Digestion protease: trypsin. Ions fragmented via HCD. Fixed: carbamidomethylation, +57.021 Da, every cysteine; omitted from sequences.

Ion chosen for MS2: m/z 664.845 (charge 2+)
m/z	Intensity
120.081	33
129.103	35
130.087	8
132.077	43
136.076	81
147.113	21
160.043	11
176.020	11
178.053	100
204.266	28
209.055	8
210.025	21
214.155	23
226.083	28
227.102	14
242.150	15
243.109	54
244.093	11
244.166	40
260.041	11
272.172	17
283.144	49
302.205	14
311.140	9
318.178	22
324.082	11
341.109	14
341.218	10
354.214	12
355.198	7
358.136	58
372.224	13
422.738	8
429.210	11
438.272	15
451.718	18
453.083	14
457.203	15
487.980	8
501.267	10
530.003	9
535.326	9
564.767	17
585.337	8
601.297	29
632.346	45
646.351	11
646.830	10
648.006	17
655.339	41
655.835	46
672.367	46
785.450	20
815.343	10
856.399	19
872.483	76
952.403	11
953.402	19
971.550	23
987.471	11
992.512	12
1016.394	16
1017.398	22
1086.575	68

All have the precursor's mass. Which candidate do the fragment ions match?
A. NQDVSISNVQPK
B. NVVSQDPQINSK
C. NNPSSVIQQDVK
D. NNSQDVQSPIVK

A

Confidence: almost certain
Matched peaks: y1-H2O 129.103, y1-NH3 130.087, y1 147.113, b2-NH3 226.083, b2 243.109, y2 244.166, b3-NH3 341.109, y3-H2O 354.214, y3-NH3 355.198, b3 358.136, y3 372.224, a4 429.210, b4 457.203, y5 585.337, y6-NH3 655.339, p-H2O^2 655.835, y6 672.367, y7 785.450, y8 872.483, y9 971.550, y10 1086.575